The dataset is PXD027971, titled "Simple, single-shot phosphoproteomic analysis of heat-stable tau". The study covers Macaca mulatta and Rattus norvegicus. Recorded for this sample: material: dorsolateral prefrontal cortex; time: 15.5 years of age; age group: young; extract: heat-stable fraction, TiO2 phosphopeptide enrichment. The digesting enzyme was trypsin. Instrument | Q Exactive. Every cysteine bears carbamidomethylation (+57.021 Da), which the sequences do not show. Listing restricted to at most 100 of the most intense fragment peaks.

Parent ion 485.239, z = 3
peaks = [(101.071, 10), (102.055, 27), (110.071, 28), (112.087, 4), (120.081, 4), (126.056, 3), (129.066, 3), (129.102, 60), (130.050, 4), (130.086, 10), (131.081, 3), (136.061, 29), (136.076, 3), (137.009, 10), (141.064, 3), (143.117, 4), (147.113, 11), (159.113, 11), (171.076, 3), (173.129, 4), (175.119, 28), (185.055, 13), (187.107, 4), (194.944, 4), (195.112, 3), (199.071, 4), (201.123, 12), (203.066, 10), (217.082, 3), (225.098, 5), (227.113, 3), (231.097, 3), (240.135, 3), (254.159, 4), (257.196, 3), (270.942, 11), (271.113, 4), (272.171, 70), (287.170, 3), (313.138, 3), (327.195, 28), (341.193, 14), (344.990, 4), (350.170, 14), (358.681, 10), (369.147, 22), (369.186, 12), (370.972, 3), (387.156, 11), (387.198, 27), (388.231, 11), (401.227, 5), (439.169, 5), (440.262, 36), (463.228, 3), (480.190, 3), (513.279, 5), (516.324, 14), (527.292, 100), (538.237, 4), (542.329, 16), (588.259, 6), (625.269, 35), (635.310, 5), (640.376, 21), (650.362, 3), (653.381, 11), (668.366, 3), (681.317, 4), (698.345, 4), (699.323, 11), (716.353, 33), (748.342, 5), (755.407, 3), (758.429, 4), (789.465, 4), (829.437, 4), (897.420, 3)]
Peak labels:
- y1+ +R, 175.119
- y2+ +P, 272.171
- y3+ +S(ph), 439.169
- y4+ +V, 538.237
- y5+ +S, 625.269
- y5++, 313.138
- b2+ +KK, 257.196
- b2++, 129.102
- b6+, 716.353
- b6++, 358.681
- b7+ +I, 829.437
- y2-H2O+, 254.159
- y3-H3PO4+, 341.193
- y4-H3PO4+, 440.262
- y5-H3PO4+, 527.292
- y6-H3PO4+, 640.376
- y7-H3PO4+, 755.407
- b6-H2O+, 698.345
- b6-NH3+, 699.323
- b6-NH3++, 350.170
- int(SV-CO), 159.113
- int(IS-CO), 173.129
- int(SD-H2O), 185.055
- int(SV), 187.107
- int(IS), 201.123
- int(SD), 203.066
- imm. Q, 101.071
- imm. E, 102.055
- imm. R-NH3, 112.087
Proposed sequence: KKEQSDISVS(ph)PR (confidence 0.99)
PTMs: phosphorylation on S10
Chemical formula: C57H101N18O24P
Matched intensity: 60%
Measured neutral mass: 1452.695 Da